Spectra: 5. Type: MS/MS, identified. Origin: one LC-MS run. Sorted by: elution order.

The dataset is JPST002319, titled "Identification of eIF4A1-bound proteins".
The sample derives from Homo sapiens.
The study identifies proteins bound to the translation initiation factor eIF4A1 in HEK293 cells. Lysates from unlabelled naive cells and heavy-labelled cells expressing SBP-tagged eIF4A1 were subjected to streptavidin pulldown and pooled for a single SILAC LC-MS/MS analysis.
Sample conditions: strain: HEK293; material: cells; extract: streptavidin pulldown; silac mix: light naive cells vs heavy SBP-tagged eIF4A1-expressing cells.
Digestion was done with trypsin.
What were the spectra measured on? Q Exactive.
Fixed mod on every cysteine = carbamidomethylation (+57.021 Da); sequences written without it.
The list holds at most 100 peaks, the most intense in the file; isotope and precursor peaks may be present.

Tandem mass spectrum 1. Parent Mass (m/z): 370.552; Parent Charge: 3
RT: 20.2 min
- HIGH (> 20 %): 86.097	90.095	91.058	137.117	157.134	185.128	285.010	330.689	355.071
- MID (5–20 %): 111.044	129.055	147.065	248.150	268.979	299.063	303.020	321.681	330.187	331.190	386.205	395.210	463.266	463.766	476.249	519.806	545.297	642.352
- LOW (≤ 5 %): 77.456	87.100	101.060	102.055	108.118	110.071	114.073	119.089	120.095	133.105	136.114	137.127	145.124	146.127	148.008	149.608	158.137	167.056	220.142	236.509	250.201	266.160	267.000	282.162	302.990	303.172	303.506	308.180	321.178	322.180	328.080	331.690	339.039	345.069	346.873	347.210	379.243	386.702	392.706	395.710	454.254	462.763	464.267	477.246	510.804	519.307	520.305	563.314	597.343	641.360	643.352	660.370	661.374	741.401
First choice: ALK(+8)EPPR(+10)DR(+10), 99%
Chemical formula: C28[13C]18H80N6[15N]10O14; Calculated monoisotopic mass: 1108.6347 Da; From protein: Large ribosomal subunit protein uL11 (RPL12, P30050); Protein positions: 84-92; Taxon: Homo sapiens
Assignments: 86.097 = imm L/I; 87.100 = imm L/I isotope; 102.055 = imm E; 157.134 = a2; 158.137 = a2 isotope; 185.128 = b2; 282.162 = y4++; 321.681 = y5-H2O++; 322.180 = y5-H2O++ isotope; 330.689 = y5++; 331.190 = y5++ isotope; 331.690 = y5++ 2nd isotope; 346.873 = y8+++; 347.210 = y8+++ isotope; 379.243 = internal LK(+8)E; 386.205 = y6-H2O++; 386.702 = y6-H2O++ isotope; 395.210 = y6++; 395.710 = y6++ isotope; 463.266 = b8++; 463.766 = b8++ isotope; 464.267 = b8++ 2nd isotope; 476.249 = internal PPR(+10)D; 510.804 = y8-H2O++; 519.806 = y8++; 520.305 = y8++ isotope; 563.314 = y4; 660.370 = y5; 661.374 = y5 isotope

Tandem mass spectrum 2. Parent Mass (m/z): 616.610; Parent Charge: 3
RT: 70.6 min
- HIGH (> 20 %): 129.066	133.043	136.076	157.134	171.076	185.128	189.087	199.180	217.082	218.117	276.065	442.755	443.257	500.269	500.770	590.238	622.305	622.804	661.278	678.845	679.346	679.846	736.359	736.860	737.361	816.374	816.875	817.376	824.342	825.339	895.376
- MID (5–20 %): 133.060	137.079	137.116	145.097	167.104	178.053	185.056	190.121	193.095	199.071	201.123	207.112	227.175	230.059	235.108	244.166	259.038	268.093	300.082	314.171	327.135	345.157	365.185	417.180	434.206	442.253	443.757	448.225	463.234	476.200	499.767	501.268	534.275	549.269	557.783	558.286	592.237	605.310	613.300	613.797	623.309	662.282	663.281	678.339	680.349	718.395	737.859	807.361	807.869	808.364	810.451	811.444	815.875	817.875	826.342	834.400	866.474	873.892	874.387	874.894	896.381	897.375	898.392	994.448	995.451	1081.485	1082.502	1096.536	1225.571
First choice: TDCDIEDDR(+10)LAAMFR(+10), 99%
Chemical formula: C62[13C]12H118N14[15N]8O28S2; Calculated monoisotopic mass: 1846.8093 Da; From protein: Acetyl-CoA carboxylase 1 (ACACA, Q13085); Protein positions: 1295-1309; Taxon: Homo sapiens
Assignments: 133.043 = imm C(cam); 185.128 = y1; 189.087 = a2; 199.071 = b2-H2O; 217.082 = b2; 276.065 = internal DC; 442.755 = y7++; 443.257 = y7++ isotope; 443.757 = y7++ 2nd isotope; 463.234 = y3; 500.269 = y8++; 500.770 = y8++ isotope; 501.268 = y8++ 2nd isotope; 534.275 = y4; 549.269 = y9-NH3++; 557.783 = y9++; 558.286 = y9++ isotope; 605.310 = y5; 613.300 = y10-H2O++; 613.797 = y10-H2O++ isotope; 622.305 = y10++; 622.804 = y10++ isotope; 623.309 = y10++ 2nd isotope; 678.845 = y11++; 679.346 = y11++ isotope; 679.846 = y11++ 2nd isotope; 680.349 = y11++ 3rd isotope; 718.395 = y6; 736.359 = y12++; 736.860 = y12++ isotope; 737.361 = y12++ 2nd isotope; 737.859 = y12++ 3rd isotope; 816.374 = y13++; 816.875 = y13++ isotope; 817.376 = y13++ 2nd isotope; 817.875 = y13++ 3rd isotope; 873.892 = y14++; 874.387 = y14++ isotope; 874.894 = y14++ 2nd isotope

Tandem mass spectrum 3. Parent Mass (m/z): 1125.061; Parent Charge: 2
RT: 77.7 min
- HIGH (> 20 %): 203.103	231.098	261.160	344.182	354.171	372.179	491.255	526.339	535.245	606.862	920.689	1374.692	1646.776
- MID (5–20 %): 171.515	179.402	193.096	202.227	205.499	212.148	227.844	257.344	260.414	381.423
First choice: TELFIAAEGIHTGQFVYCGK(+8), 90%
Chemical formula: C96[13C]6H153N23[15N]2O30S; Calculated monoisotopic mass: 2248.1078 Da; From protein: Large ribosomal subunit protein uL2 (RPL8, P62917); Protein positions: 73-92; Taxon: Homo sapiens
Assignments: 203.103 = a2; 212.148 = y2; 231.098 = b2; 261.160 = internal LF; 344.182 = b3; 354.171 = y3-H2O; 372.179 = y3; 491.255 = b4; 535.245 = y4; 1374.692 = y12

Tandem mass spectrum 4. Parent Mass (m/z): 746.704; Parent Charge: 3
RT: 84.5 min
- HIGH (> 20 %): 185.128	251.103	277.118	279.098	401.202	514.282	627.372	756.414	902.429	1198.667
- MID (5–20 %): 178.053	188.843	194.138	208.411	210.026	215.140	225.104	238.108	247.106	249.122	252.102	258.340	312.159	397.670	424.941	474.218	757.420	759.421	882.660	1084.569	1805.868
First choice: DYFEEYGK(+8)IDTIEIITDR(+10), 90%
Chemical formula: C88[13C]12H150N16[15N]6O35; Calculated monoisotopic mass: 2237.0859 Da; From protein: Heterogeneous nuclear ribonucleoproteins A2/B1 (HNRNPA2B1, P22626); Protein positions: 130-147; Taxon: Homo sapiens
Assignments: 185.128 = y1; 194.138 = internal GK(+8); 215.140 = internal TI; 249.122 = internal FE-CO; 251.103 = a2; 277.118 = internal FE; 279.098 = b2; 401.202 = y3; 514.282 = y4; 627.372 = y5; 756.414 = y6; 757.420 = y6 isotope; 1198.667 = y10

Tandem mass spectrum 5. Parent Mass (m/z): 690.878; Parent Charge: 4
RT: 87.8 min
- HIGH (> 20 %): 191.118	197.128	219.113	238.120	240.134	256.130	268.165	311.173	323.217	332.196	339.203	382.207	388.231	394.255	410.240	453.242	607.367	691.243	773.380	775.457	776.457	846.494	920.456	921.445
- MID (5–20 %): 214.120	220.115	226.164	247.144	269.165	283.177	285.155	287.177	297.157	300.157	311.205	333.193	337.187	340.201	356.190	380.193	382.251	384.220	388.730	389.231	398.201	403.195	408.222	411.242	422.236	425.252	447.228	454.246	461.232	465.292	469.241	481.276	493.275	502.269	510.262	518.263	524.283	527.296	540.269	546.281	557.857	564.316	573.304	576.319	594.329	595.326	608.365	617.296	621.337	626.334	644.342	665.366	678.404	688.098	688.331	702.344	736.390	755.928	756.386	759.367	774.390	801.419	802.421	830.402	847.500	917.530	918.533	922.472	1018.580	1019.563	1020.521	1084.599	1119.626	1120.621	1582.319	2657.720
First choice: AFLADPSAFVAAAPVAAATTAAPAAAAAPAK(+8), 99%
Chemical formula: C120[13C]6H198N30[15N]2O37; Calculated monoisotopic mass: 2759.4738 Da; From protein: Large ribosomal subunit protein uL10 (RPLP0, P05388); Protein positions: 267-297; Taxon: Homo sapiens
Assignments: 191.118 = a2; 214.120 = internal AAA; 219.113 = b2; 220.115 = b2 isotope; 226.164 = y2; 238.120 = internal PSA-H2O; 240.134 = internal AAP; 256.130 = internal PSA; 268.165 = internal APV; 285.155 = internal AAAA; 300.157 = internal LAD; 311.173 = internal AAAP; 323.217 = y3; 332.196 = b3; 339.203 = internal AAPV; 382.207 = internal PAAAA; 388.231 = y9++; 388.730 = y9++ isotope; 389.231 = y9++ 2nd isotope; 394.255 = y4; 403.195 = internal PSAF; 410.240 = internal PVAAA; 411.242 = internal PVAAA isotope; 453.242 = internal PAAAAA; 454.246 = internal PAAAAA isotope; 465.292 = y5; 502.269 = internal PSAFV; 518.263 = b5; 573.304 = internal PSAFVA; 607.367 = y7; 608.365 = y7 isotope; 678.404 = y8; 702.344 = b7; 755.928 = y18-H2O++; 773.380 = b8; 774.390 = b8 isotope; 775.457 = y9; 776.457 = y9 isotope; 846.494 = y10; 847.500 = y10 isotope; 917.530 = y11; 918.533 = y11 isotope; 920.456 = b9; 1018.580 = y12; 1119.626 = y13; 1120.621 = y13 isotope